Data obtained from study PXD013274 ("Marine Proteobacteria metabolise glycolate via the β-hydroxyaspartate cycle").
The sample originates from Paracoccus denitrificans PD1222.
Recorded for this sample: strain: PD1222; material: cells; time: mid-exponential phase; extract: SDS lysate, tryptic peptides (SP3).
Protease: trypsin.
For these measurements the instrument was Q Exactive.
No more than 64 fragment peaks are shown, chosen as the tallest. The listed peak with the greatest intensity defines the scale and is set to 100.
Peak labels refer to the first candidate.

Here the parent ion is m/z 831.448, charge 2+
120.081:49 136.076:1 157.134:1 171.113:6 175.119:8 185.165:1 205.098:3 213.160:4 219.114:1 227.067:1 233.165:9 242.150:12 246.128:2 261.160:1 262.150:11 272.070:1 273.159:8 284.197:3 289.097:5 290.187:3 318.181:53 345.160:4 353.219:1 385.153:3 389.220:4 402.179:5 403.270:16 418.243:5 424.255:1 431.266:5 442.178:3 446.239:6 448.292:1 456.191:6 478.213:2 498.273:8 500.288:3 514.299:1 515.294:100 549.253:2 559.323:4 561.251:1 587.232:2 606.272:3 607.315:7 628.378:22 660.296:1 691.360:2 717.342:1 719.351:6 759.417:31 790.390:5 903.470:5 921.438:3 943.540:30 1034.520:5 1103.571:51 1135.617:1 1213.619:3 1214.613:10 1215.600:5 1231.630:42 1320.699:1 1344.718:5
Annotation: imm. F 120.081 | b2 171.113 | y1 175.119 | GF internal 205.098 | FI-CO internal 233.165 | IQ internal 242.150 | FI internal 261.160 | y2 262.150 | QC(+57.02) internal 289.097 | a3 290.187 | b3 318.181 | C(+57.02)LA internal 345.160 | FIQ internal 389.220 | IQC(+57.02) internal 402.179 | a4 403.270 | y4 418.243 | b4 431.266 | GFIQ internal 446.239 | y5-NH3 498.273 | y5 515.294 | FIQC(+57.02) internal 549.253 | b5 559.323 | y11-H2O 2+ 607.315 | y6 628.378 | a6 691.360 | b6 719.351 | y7 759.417 | b8 903.470 | y9 943.540 | b9 1034.520 | y10 1103.571 | y11-H2O 1213.619 | y11-NH3 1214.613 | y11 1231.630 | y12 1344.718
Peptide: IGFIQC(+57.02)LAMIPGVSR
Estimated probability: 99%
Chemical formula: C74H124N20O19S2; Calculated mass: 1660.8793 Da; Explained intensity: 88%; Cleavages seen: 11 of 14; From protein: Undecaprenyl-diphosphatase (uppP, A1AZA9); Location: 151-165; Neutral mass: 1660.881 Da; Stretches of unproven order: I1-G2, L7-A8, G12-V13